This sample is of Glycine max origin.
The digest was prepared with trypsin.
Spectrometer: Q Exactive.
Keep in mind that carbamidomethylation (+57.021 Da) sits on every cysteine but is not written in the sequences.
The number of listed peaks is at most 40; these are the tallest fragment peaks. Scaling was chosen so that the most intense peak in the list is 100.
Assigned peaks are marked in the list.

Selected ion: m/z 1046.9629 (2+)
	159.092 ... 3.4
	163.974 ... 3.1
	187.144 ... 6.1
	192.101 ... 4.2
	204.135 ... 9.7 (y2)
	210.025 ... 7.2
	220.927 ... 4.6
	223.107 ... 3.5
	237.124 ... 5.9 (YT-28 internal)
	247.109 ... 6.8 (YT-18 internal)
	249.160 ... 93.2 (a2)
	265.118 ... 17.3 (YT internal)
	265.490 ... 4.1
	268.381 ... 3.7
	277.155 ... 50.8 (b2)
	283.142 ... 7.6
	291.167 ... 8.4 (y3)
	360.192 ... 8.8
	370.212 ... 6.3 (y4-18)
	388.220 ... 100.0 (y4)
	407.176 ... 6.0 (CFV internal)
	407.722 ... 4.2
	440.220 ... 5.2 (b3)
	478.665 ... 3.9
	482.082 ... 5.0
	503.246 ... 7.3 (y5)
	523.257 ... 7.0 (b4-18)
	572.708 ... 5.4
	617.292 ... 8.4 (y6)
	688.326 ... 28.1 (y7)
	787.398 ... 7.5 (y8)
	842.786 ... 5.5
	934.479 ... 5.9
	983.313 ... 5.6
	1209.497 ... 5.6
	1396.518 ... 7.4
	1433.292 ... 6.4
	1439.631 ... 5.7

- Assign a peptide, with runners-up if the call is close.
  YIYTIDDDCFVANDPSGK, probability 99%

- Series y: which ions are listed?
  y2, y3, y4, y5, y6, y7 and y8.

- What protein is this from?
  UDP-arabinopyranose mutase (LOC100803287, C6TAB7), residues 99 to 116.

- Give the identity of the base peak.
  The ion y4 accounts for m/z 388.220: the last 4 residues (PSGK), charge 1+.

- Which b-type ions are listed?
  b2 and b3.